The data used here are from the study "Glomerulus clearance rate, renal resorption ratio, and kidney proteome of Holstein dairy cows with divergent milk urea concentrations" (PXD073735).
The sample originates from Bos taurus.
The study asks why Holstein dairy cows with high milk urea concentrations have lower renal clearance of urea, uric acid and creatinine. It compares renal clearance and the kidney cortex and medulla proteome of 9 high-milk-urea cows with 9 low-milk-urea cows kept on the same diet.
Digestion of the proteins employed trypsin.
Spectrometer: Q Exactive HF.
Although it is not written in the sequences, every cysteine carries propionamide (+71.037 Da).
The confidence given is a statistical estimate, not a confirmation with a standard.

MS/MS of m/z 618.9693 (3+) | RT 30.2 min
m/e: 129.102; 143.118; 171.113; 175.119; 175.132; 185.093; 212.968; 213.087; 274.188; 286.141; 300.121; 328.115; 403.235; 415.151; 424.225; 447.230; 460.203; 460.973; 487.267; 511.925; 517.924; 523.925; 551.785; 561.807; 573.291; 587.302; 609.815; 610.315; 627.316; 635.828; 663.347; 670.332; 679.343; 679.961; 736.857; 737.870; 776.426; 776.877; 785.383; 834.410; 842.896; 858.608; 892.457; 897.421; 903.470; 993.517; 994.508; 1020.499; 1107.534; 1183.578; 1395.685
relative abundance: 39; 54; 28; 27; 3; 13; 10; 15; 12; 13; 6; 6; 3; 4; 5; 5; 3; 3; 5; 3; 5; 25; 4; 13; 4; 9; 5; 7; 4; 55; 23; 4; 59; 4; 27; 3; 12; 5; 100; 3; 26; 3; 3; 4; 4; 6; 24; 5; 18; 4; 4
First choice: AVDPDSPAEASGLRAQDR (99%)
Monoisotopic mass: 1853.8868 Da | Mass error: -0.4 ppm | Explained intensity: 66%
Assignments:
175.119 y1
487.267 y9^2+
551.785 y10^2+
587.302 y11^2+
635.828 y12^2+
679.343 y13^2+
736.857 y14^2+
785.383 y15^2+
523.925 y15^3+
842.896 y16^2+
171.113 b2
286.141 b3
627.316 y12-17^2+
670.332 y13-18^2+
776.877 y15-17^2+
143.118 a2
185.093 internal-SP
213.087 internal-DP
300.121 internal-PDS
328.115 internal-DPD